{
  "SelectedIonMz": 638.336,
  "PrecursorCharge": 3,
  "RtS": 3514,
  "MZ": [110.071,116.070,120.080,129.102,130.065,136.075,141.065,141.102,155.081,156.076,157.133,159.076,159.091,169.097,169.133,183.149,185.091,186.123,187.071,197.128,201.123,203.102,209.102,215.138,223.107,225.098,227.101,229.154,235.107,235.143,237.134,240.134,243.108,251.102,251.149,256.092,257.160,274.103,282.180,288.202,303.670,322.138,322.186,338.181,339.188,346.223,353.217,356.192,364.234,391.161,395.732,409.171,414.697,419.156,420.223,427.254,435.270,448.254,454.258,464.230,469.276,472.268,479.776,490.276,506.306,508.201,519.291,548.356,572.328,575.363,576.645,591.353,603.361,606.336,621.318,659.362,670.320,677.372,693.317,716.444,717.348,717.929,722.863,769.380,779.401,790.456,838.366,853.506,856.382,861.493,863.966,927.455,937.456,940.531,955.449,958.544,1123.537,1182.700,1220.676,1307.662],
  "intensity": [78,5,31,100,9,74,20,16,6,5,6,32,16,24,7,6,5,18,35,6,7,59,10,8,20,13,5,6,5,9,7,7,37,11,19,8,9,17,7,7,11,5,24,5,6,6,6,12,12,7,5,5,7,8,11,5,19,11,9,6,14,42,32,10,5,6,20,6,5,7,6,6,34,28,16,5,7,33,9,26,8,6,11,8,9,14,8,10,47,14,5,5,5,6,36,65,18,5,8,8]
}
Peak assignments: [(243.11, "y2"), (356.19, "y3"), (469.28, "y4"), (235.14, "y4^2"), (606.34, "y5"), (303.67, "y5^2"), (677.37, "y6"), (339.19, "y6^2"), (790.46, "y7"), (395.73, "y7^2"), (861.49, "y8"), (958.54, "y9"), (479.78, "y9^2"), (1220.68, "y11"), (863.97, "y16^2"), (187.07, "b2"), (274.10, "b3"), (508.20, "b5"), (693.32, "b7"), (856.38, "b8"), (955.45, "b9"), (1123.54, "b11"), (1307.66, "b13"), (722.86, "b14^2"), (779.40, "b15^2"), (225.10, "y2-H2O"), (338.18, "y3-H2O"), (659.36, "y6-H2O"), (940.53, "y9-H2O"), (256.09, "b3-H2O"), (419.16, "b4-H2O"), (838.37, "b8-H2O"), (159.08, "a2"), (927.46, "a9"), (141.10, "int. PA-CO"), (169.10, "int. PA"), (169.13, "int. VP-CO"), (186.12, "int. GK"), (197.13, "int. VP"), (209.10, "int. AH"), (223.11, "int. SY-CO"), (235.11, "int. YA"), (251.10, "int. SY"), (251.15, "int. HL"), (257.16, "int. AGK"), (282.18, "int. PAI"), (322.14, "int. SYA"), (322.19, "int. IAH"), (353.22, "int. PAIA"), (364.23, "int. HLI"), (420.22, "int. YAGK"), (435.27, "int. IAHL"), (448.25, "int. GKYV"), (490.28, "int. PAIAH"), (603.36, "int. PAIAHL"), (110.07, "imm(H)"), (136.08, "imm(Y)")]
Candidate: GESYAGKYVPAIAHLIHS
Reliability: 99%
Chemical formula: C88H133N23O25 | Theoretical neutral mass: 1911.9843 Da | Intensity explained: 65% | Cleavages seen: 13 of 17 | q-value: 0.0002 | Order not fixed by the main ion series: G1-E2, Y4-A5, G6-K7, H17-S18

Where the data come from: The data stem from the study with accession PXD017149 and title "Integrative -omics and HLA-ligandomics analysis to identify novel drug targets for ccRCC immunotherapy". Species sampled: Homo sapiens. HLA ligandomics of clear cell renal cell carcinoma tumors, paired non-tumor kidney tissue and benign tissues was used to find tumor-exclusive HLA-presented peptides. These were intersected with ccRCC-enriched pathway genes from transcriptomics to propose immunotherapy targets. HLA class I (W6/32) and class II (Tü39, L243) peptide complexes immunoaffinity purified from tissue; peptides analysed by reversed-phase nanoLC-MS/MS on LTQ Orbitrap, five technical replicates per sample; Proteome Discoverer search, unspecific cleavage, 5% FDR. Sample details: material: tumor tissue; clinical group: clear cell renal cell carcinoma; extract: HLA class II peptides (Tü39 and L243 immunoprecipitation). The samples were not digested with a protease. Spectra were recorded on LTQ Orbitrap using HCD fragmentation.